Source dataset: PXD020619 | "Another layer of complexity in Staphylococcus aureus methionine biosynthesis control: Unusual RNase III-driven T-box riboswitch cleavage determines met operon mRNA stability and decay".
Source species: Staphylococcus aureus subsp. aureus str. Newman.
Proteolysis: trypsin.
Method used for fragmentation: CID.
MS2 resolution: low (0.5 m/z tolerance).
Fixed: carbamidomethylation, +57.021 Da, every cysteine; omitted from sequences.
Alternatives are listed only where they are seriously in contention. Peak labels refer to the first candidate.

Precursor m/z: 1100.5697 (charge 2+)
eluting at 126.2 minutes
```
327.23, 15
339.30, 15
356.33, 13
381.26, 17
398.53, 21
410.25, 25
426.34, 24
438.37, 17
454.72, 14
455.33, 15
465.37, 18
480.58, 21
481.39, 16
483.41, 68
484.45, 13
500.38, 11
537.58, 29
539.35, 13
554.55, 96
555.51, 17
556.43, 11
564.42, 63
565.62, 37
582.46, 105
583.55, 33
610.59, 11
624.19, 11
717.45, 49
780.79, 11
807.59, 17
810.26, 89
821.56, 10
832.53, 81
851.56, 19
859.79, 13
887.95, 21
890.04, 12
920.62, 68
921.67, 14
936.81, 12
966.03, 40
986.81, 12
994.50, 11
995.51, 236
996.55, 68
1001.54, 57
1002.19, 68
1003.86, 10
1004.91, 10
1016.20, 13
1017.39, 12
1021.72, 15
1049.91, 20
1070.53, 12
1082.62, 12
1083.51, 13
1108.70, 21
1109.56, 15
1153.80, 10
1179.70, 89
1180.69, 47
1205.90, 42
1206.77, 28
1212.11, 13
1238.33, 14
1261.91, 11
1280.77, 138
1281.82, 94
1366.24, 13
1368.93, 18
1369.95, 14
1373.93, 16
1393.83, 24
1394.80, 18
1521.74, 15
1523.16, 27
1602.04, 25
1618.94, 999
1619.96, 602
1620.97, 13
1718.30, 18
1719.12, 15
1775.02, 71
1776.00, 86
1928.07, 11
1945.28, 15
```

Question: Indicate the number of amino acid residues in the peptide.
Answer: It has 21 residues.

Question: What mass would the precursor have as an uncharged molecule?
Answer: Neutral mass = 2 × (m/z − 1.00728) = 2199.125 Da.

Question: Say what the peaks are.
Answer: 398.53 (a5), 426.34 (b5), 483.41 (b6), 484.45 (b6 isotope), 554.55 (a7), 564.42 (b7-H2O), 582.46 (b7), 583.55 (b7 isotope), 717.45 (y6), 810.26 (y14++), 832.53 (y7), 887.95 (y16++), 920.62 (b10), 921.67 (b10 isotope), 966.03 (y18++), 995.51 (y8), 996.55 (y8 isotope), 1001.54 (y19++), 1108.70 (y9), 1109.56 (y9 isotope), 1179.70 (y10), 1180.69 (y10 isotope), 1205.90 (b13), 1206.77 (b13 isotope), 1280.77 (y11), 1281.82 (y11 isotope), 1393.83 (y12), 1394.80 (y12 isotope), 1602.04 (y14-NH3), 1618.94 (y14), 1619.96 (y14 isotope), 1775.02 (y16), 1776.00 (y16 isotope)

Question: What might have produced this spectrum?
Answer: VVAGVGVPQITAIYDCATEAR(+10) (confidence 99%)

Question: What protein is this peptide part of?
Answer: Inosine-5'-monophosphate dehydrogenase (guaB, P65169), residues 311 to 331.

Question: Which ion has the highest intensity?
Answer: The signal at m/z 1618.94 is annotated y14: the last 14 residues (PQITAIYDCATEAR), charge 1+.

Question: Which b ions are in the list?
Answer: b5, b6, b7, b10 and b13.

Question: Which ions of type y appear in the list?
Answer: y6, y7, y8, y9, y10, y11, y12, y14, y16, y18 and y19.